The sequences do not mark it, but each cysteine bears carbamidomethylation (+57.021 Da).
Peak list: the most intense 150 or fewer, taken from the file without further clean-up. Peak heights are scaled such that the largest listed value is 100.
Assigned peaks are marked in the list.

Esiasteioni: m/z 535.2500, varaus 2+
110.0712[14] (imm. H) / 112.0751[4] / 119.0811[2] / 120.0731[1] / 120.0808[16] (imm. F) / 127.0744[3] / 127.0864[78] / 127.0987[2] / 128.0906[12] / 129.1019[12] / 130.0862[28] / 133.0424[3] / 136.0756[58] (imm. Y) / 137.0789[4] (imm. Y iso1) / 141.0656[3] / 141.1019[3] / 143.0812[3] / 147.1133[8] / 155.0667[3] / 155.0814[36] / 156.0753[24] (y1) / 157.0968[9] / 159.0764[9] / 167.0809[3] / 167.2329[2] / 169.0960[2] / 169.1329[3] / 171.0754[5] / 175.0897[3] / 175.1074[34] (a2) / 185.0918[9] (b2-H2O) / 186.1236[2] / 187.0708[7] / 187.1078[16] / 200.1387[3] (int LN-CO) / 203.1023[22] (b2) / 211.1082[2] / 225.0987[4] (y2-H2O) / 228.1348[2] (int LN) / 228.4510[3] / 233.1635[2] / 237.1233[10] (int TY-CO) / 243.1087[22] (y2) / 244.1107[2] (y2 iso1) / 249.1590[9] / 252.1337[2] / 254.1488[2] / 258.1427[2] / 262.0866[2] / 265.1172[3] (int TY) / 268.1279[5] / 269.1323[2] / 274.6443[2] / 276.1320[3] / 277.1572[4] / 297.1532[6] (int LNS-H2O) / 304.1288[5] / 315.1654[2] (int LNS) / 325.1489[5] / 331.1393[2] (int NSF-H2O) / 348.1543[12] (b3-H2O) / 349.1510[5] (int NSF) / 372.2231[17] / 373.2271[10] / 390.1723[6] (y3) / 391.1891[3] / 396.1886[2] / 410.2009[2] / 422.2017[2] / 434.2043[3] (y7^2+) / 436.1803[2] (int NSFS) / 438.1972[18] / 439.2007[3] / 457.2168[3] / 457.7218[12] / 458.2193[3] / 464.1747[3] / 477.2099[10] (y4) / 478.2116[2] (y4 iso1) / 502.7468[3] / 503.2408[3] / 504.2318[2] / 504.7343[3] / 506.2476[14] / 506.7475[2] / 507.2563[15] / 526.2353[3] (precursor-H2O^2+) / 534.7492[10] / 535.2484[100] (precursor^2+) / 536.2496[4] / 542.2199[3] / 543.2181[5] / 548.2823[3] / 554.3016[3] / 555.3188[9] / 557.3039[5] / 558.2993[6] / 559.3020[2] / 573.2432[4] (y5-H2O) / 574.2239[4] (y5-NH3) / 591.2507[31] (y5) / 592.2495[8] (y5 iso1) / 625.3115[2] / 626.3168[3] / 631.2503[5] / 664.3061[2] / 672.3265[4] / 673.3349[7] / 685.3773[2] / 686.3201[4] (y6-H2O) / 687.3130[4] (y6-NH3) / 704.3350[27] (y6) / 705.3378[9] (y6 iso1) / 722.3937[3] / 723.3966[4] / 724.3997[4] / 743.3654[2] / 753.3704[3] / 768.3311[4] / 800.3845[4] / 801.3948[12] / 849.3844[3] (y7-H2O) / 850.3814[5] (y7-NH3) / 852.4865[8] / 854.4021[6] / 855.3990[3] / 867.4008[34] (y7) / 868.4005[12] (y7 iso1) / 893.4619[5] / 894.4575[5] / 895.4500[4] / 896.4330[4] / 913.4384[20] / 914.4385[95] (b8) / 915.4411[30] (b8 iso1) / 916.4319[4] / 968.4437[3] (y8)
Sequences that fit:
- TTYLNSFSH	99%
Modifications: none; Chemical formula: C48H68N12O16; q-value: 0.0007; Protein: Collagen alpha-2(VI) chain (Col6a2, A6JKC0); Protein positions: 916-924; Species: Rattus norvegicus; Observed mass: 1068.485 Da

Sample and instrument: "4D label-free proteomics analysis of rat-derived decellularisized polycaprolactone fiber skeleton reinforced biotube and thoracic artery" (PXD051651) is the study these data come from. Derived from Rattus norvegicus. The sample: material: decellularized polycaprolactone fiber reinforced biotube. The digestion used trypsin. How were the spectra acquired? On Orbitrap Fusion, using HCD.